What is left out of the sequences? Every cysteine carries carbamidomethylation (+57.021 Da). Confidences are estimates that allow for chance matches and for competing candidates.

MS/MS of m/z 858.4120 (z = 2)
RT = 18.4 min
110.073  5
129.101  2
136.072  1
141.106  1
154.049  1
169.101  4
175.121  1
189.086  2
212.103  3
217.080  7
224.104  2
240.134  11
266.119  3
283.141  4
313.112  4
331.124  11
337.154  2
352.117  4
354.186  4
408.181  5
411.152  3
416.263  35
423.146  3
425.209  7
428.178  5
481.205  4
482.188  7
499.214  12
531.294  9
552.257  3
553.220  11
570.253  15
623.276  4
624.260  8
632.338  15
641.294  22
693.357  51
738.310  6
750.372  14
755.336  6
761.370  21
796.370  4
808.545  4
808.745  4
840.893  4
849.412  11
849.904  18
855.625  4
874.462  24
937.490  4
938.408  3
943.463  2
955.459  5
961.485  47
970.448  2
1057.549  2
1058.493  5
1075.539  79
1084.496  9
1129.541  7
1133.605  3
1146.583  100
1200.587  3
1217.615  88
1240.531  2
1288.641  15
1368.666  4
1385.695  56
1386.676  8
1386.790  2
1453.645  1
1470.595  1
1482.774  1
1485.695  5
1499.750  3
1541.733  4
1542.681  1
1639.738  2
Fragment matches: 175.121 y1+, 416.263 y4+, 531.294 y5+, 632.338 y6+, 761.370 y7+, 874.462 y8+, 961.485 y9+, 1075.539 y10+, 1146.583 y11+, 1217.615 y12+, 1288.641 y13+, 1385.695 y14+, 693.357 y14++, 1499.750 y15+, 750.372 y15++, 217.080 b2+, 331.124 b3+, 428.178 b4+, 499.214 b5+, 570.253 b6+, 641.294 b7+, 755.336 b8+, 955.459 b10+, 1084.496 b11+, 1541.733 b16+, 1058.493 y10-NH3+, 1129.541 y11-NH3+, 1200.587 y12-NH3+, 1368.666 y14-NH3+, 313.112 b3-H2O+, 411.152 b4-NH3+, 481.205 b5-H2O+, 482.188 b5-NH3+, 553.220 b6-NH3+, 623.276 b7-H2O+, 624.260 b7-NH3+, 738.310 b8-NH3+, 938.408 b10-NH3+, 1453.645 b15-NH3+, 189.086 a2+, 849.412 parent-H2O++, 849.904 parent-NH3++, 212.103 int(NP), 240.134 int(PAA), 283.141 int(NPA)
Peptide: SENPAAANSLETDGLAR
Confidence: almost certain
Modified residues: none
Chemical formula: C69H114N22O29
Monoisotopic mass: 1714.8122 Da
Backbone bonds with an ion: 13 of 16
Neutral mass: 1714.809 Da
Order taken from the database: S1-E2, G14-A16

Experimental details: The sample: organism: Hordeum vulgare; strain: Golden Promise; material: embryo; extract: phosphopeptide enrichment (HAMMOC, titania). The peptides come from proteins digested with trypsin. MS used: TripleTOF 5600.